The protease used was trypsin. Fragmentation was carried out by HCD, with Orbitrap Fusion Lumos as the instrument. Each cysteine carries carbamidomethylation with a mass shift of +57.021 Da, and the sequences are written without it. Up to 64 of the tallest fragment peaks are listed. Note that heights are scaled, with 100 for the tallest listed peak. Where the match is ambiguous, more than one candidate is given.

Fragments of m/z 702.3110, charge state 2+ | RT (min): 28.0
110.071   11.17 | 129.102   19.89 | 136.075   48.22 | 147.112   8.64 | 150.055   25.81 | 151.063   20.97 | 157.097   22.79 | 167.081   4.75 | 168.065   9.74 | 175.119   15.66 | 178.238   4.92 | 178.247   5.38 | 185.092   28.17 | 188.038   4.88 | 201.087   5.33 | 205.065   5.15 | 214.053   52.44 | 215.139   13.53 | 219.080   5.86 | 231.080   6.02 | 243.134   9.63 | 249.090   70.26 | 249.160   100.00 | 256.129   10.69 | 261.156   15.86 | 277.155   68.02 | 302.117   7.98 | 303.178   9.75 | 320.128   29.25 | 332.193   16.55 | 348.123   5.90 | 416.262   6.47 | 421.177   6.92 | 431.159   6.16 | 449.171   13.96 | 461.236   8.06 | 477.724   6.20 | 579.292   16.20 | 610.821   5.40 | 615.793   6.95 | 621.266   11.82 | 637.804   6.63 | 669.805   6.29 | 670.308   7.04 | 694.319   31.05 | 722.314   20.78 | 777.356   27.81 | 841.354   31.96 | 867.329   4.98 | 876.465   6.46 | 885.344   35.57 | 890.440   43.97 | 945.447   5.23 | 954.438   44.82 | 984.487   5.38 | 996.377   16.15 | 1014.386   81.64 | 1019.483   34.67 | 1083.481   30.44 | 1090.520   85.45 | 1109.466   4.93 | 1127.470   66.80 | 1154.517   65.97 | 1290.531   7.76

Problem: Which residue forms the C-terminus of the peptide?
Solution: K, that is, lysine.

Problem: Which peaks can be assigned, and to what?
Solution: [(129.102, "y1-H2O"), (136.075, "imm(Y)"), (147.112, "y1"), (249.160, "a2"), (261.156, "y3"), (277.155, "b2"), (332.193, "y4"), (461.236, "y5"), (621.266, "y6"), (722.314, "y7"), (867.329, "y8-H2O"), (885.344, "y8"), (996.377, "y9-H2O"), (1014.386, "y9"), (1109.466, "y10-H2O"), (1127.470, "y10"), (1290.531, "y11")]

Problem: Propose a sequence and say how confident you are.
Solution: LYIEM[Dioxidation]TCEAGGK (confidence 90%)

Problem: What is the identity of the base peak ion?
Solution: It is a2 at m/z 249.160: the first 2 residues (LY), charge 1+, minus CO.